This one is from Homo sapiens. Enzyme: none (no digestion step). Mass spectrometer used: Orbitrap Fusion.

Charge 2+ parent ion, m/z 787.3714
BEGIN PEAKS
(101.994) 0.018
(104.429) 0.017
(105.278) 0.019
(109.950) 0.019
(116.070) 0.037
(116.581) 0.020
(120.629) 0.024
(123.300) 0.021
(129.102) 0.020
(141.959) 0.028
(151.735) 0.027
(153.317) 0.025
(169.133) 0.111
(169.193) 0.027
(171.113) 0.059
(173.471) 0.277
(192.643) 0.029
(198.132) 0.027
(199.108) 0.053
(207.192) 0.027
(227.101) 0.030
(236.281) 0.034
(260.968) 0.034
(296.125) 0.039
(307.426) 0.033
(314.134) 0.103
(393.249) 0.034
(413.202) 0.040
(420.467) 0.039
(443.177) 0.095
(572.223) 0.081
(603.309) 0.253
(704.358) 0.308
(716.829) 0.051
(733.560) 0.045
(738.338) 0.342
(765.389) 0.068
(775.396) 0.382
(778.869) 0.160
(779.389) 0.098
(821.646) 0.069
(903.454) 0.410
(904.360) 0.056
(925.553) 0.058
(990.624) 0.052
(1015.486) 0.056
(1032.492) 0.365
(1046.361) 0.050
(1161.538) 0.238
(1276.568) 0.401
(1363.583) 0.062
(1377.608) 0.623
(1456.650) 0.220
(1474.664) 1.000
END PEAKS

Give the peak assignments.
603.309 y5, 704.358 y6 +T, 775.396 y7 +A, 903.454 y8 +Q, 1032.492 y9 +E, 1161.538 y10 +E, 1276.568 y11 +D, 1377.608 y12 +T, 1474.664 y13 +P, 413.202 b4, 1456.650 y13-H2O, 169.133 a2, 171.113 int GL, 199.108 int PT, 296.125 int PTD-H2O, 314.134 int PTD, 443.177 int PTDE, 572.223 int PTDEE

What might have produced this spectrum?
VPTDEEQATGLERE
Confidence: 0.99

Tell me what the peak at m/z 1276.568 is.
m/z 1276.568 is assigned as y11, that is, the last 11 residues (DEEQATGLERE), charge 1+.

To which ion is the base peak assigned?
m/z 1474.664 is due to y13, that is, the last 13 residues (PTDEEQATGLERE), charge 1+.

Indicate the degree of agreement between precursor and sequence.
Error in ppm: +1.0 (calculated m/z 787.3706).

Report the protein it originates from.
Cytochrome c oxidase subunit 5B, mitochondrial (COX5B, P10606), residues 37 to 50.